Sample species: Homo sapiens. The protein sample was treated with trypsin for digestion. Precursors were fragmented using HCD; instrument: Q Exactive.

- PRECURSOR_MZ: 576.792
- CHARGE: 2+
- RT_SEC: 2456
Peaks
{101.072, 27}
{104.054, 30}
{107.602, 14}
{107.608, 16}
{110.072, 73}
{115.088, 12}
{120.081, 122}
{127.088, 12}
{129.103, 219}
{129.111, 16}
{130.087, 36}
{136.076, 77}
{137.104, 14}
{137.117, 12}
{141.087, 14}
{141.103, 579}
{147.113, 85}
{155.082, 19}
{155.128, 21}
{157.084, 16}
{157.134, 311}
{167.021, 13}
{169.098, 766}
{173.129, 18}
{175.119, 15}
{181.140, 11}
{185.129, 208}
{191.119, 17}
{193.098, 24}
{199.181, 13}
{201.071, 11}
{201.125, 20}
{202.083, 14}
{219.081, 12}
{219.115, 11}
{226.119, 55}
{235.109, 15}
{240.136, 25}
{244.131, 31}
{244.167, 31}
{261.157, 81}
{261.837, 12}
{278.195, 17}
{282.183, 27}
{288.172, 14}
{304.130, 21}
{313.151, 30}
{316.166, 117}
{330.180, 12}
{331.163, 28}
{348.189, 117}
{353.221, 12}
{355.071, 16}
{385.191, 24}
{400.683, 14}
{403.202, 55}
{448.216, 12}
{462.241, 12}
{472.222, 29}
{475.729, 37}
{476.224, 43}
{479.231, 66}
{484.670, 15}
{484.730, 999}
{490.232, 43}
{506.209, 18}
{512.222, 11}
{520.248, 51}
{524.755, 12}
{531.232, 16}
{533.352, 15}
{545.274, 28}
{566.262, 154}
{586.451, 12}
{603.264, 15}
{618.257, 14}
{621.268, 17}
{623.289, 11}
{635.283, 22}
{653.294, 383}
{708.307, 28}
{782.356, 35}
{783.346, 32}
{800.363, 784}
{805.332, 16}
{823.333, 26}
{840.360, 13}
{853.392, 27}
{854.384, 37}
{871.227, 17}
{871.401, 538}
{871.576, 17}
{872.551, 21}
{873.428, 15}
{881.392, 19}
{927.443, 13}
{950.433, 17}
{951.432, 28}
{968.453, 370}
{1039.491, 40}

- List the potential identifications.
  IAPAFSSMSNK
Certainty: 99%

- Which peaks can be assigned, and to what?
  484.730: y_9++ | 800.363: y_7 | 169.098: internal-AP | 141.103: internal-AP-CO | 871.401: y_8 | 653.294: y_6 | 968.453: y_9 | 157.134: a_2 | 129.103: y_1-H2O | 185.129: b_2 | 566.262: y_5 | 120.081: imm(F) | 348.189: y_3 | 316.166: internal-PAF | 147.113: y_1 | 261.157: y_2 | 479.231: y_4 | 403.202: internal-PAFS | 520.248: y_10++ | 490.232: internal-PAFSS | 1039.491: y_10 | 475.729: y_9-H2O++ | 130.087: y_1-NH3 | 782.356: y_7-H2O | 244.131: y_2-NH3 | 104.054: imm(M) | 951.432: y_9-NH3 | 331.163: y_3-NH3 | 853.392: y_8-H2O | 282.183: b_3 | 240.136: internal-APA | 635.283: y_6-H2O | 191.119: internal-AF-CO | 621.268: internal-PAFSSM | 235.109: internal-FS | 202.083: internal-SN | 400.683: y_7++ | 219.081: internal-SM | 353.221: b_4 | 330.180: y_3-H2O | 201.071: internal-SM-H2O | 219.115: internal-AF

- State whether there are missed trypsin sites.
  The peptide contains none.

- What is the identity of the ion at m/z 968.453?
  That's y_9 at m/z 968.453, in other words the last 9 residues (PAFSSMSNK), charge 1+.

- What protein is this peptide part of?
  Thioredoxin-like protein 1 (TXNL1, O43396), residues 40 to 50.

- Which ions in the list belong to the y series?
  y1, y2, y3, y4, y5, y6, y7, y8, y9 and y10.